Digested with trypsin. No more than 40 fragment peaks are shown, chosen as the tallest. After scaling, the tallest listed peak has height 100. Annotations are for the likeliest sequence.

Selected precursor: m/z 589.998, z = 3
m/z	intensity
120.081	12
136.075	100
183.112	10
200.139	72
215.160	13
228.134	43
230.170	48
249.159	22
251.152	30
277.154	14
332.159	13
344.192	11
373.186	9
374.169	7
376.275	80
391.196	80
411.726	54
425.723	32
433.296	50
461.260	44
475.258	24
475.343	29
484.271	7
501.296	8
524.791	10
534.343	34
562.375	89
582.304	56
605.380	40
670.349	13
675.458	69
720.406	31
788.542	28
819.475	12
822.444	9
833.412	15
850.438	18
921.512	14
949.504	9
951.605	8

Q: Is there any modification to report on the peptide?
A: Yes, specifically a TMT 6/10/11-plex tag on the N-terminus and a TMT 6/10/11-plex tag on K11.

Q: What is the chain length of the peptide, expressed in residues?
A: 11 residues in total.

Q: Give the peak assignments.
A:
376.275,y1
433.296,y2
534.343,y3
605.380,y4
720.406,y5
819.475,y6
501.296,b2
251.152,b2(2+)
344.192,b3(2+)
850.438,b4
425.723,b4(2+)
949.504,b5
475.258,b5(2+)
524.791,b6(2+)
582.304,b7(2+)
484.271,b2-NH3
670.349,b3-NH3
833.412,b4-NH3
822.444,a4
921.512,a5
136.075,immonium Y
230.170,cleaved tag

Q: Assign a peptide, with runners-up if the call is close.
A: (tmt)-RDWYVVDATGK(tmt) (confidence 0.99)

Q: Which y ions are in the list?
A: y1, y2, y3, y4, y5 and y6.

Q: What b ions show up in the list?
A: b2, b3, b4, b5, b6 and b7.